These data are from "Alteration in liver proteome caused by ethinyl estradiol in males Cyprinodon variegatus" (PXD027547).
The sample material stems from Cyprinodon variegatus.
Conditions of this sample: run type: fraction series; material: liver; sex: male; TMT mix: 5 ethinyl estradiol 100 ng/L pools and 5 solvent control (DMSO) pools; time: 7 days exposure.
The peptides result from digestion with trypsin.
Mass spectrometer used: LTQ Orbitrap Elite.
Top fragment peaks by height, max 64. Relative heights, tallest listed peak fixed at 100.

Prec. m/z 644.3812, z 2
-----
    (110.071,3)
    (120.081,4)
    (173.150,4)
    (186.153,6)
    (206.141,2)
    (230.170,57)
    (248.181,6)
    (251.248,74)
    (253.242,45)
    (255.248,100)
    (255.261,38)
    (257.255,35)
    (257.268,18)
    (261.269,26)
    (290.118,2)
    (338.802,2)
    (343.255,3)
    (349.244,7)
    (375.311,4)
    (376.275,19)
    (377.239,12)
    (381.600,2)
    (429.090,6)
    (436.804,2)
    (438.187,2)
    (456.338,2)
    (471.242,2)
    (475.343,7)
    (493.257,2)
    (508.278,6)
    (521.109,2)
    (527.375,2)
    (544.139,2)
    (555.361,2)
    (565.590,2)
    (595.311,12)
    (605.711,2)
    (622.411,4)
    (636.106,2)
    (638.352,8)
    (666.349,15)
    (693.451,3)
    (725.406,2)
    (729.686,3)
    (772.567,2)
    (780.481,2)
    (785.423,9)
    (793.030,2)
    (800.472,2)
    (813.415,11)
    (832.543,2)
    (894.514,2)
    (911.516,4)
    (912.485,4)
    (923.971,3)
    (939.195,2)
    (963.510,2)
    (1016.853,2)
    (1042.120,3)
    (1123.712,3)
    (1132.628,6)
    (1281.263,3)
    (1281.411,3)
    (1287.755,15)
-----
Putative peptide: (tmt)-FMSAFVK(tmt)
Estimated probability: 0.99
Could also be: none
PTMs: a TMT 6/10/11-plex tag on the N-terminus and a TMT 6/10/11-plex tag on K7 | Calculated monoisotopic mass: 1286.7463 Da | Precursor mass error: +1.2 ppm | Neutral mass: 1286.748 Da | Specificity: one end was not made by the enzyme
Matched peaks: 376.28 is y1+; 475.34 is y2+; 622.41 is y3+; 693.45 is y4+; 780.48 is y5+; 911.52 is y6+; 377.24 is b1+; 508.28 is b2+; 595.31 is b3+; 666.35 is b4+; 813.42 is b5+; 912.49 is b6+; 349.24 is a1+; 638.35 is a4+; 785.42 is a5+; 1287.76 is p+; 120.08 is F immonium; 230.17 is tag ion